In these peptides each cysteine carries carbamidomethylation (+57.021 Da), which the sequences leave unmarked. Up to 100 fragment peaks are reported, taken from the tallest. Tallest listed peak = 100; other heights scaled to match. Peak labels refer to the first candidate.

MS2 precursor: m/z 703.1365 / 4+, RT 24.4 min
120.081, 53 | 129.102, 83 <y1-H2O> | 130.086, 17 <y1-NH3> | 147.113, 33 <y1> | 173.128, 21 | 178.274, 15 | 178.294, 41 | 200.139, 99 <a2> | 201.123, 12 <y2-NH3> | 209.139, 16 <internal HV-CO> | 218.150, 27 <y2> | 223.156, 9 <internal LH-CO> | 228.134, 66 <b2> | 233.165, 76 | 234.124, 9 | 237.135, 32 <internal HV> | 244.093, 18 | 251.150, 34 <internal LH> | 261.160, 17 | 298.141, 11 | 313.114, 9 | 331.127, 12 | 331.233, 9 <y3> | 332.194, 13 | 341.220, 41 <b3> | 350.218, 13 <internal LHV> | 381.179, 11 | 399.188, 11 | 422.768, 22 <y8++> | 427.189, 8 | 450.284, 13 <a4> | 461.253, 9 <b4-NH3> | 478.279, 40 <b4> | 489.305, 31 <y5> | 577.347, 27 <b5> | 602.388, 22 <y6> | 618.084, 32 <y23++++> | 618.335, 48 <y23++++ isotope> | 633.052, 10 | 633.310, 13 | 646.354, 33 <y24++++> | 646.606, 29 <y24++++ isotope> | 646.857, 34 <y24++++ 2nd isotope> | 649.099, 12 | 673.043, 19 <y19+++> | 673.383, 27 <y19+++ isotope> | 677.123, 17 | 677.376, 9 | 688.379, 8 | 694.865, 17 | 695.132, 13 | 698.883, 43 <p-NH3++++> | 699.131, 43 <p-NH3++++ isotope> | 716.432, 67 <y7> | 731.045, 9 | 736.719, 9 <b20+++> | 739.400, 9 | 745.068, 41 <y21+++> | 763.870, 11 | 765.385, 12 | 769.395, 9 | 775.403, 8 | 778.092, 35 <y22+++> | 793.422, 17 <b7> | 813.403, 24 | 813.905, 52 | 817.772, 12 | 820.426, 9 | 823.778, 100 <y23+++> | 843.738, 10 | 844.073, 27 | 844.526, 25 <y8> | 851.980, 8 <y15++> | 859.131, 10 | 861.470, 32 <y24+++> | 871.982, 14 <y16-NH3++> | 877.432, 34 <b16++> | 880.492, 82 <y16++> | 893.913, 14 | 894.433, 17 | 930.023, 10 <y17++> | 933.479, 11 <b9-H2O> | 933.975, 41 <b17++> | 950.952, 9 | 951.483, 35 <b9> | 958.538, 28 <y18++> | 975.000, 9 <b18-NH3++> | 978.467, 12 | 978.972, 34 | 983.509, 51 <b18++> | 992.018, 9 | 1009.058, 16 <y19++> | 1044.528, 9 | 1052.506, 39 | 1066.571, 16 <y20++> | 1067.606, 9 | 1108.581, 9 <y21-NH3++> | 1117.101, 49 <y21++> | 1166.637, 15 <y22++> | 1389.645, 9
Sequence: NLLHVTDTGVGMTREELVKNLGTIAK (almost certain)
Matched intensity: 68% | Backbone bonds with an ion: 19 of 25 | From protein: Endoplasmin (Hsp90b1, P08113) | Location: 143-168 | Observed mass: 2808.517 Da | Stretches of unproven order: N1-L2, M12-E16, G22-T23

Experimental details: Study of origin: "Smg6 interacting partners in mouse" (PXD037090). The sample analysed here came from Mus musculus. Sample conditions: material: chromatoid body from testis; genotype: control (Smg6 floxed, Ngn3-Cre negative); extract: DDX4 immunoprecipitation (chromatoid body isolation). The proteins had been digested by trypsin. Run on LTQ Orbitrap Elite, fragmented with HCD.